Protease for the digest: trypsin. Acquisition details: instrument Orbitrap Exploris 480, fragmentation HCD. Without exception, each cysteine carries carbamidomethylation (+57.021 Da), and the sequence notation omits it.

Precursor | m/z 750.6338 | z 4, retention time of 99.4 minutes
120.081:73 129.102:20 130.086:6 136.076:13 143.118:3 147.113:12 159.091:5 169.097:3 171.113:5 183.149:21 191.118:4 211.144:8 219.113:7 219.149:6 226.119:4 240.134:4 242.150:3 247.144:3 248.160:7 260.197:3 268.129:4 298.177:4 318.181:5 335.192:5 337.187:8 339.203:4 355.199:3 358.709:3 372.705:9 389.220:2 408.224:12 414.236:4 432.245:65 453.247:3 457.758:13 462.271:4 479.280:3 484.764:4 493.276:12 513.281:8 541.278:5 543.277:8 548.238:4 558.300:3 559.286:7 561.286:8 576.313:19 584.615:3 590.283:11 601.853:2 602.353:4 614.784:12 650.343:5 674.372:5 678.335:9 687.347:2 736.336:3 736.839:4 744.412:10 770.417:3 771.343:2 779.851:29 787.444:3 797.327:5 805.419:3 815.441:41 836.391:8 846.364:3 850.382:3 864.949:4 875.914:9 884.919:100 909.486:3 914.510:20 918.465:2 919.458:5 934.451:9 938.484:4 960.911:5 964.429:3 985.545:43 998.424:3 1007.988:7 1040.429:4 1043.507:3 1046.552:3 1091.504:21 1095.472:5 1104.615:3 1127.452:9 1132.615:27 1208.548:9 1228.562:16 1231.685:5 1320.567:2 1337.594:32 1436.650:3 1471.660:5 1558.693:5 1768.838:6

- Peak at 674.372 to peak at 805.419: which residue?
  The distance between the peaks is 131.047, which fits the residue mass of methionine (M), 131.040.

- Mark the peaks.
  {"y1+": 147.113, "y2+": 248.160, "y3+": 335.192, "y4+": 432.245, "y5+": 561.286, "y6+": 674.372, "y7+": 805.419, "y8+": 919.458, "y10+": 1091.504, "y11+": 1228.562, "y11++": 614.784, "y13+": 1471.660, "y13++": 736.336, "y14+": 1558.693, "y14++": 779.851, "y15++": 836.391, "y16+": 1768.838, "y16++": 884.919, "y16+++": 590.283, "y17++": 934.451, "y18++": 1007.988, "y19++": 1043.507, "b4+": 462.271, "b5+": 576.313, "b6++": 337.187, "b7++": 372.705, "b8+": 815.441, "b8++": 408.224, "b9+": 914.510, "b9++": 457.758, "b10+": 985.545, "b10++": 493.276, "b11+": 1132.615, "b12+": 1231.685, "y1-H2O+": 129.102, "y1-NH3+": 130.086, "y4-H2O+": 414.236, "y5-H2O+": 543.277, "y14-NH3++": 771.343, "y16-H2O++": 875.914, "b5-H2O+": 558.300, "b5-NH3+": 559.286, "b10-NH3++": 484.764, "a8+": 787.444, "a11+": 1104.615, "internal-IG-CO": 143.118, "internal-PA": 169.097, "internal-IG": 171.113, "internal-PI-CO": 183.149, "internal-AF-CO": 191.118, "internal-PI": 211.144, "internal-AF": 219.113, "internal-FV-CO": 219.149, "internal-PAA": 240.134, "internal-AAV": 242.150, "internal-FV": 247.144, "internal-PIS": 298.177, "internal-VAF": 318.181, "internal-PAAV": 339.203, "internal-PISG": 355.199, "internal-AVAF": 389.220, "internal-PISGW": 541.278, "internal-PISGWH": 678.335, "Imm-F": 120.081, "Imm-Y": 136.076, "Imm-W": 159.091, "y13++ isotope": 736.839}

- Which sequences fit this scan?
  {"KIGYNPAAVAFVPISGWHGDNMLEPSTK": "firm"}

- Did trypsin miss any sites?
  The number of missed sites is 1: after K1.

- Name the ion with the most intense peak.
  Peak m/z 884.919 -> y16++: the last 16 residues (PISGWHGDNMLEPSTK), charge 2+.

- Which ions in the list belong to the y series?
  y1, y2, y3, y4, y5, y6, y7, y8, y10, y11, y13, y14, y15, y16, y17, y18 and y19.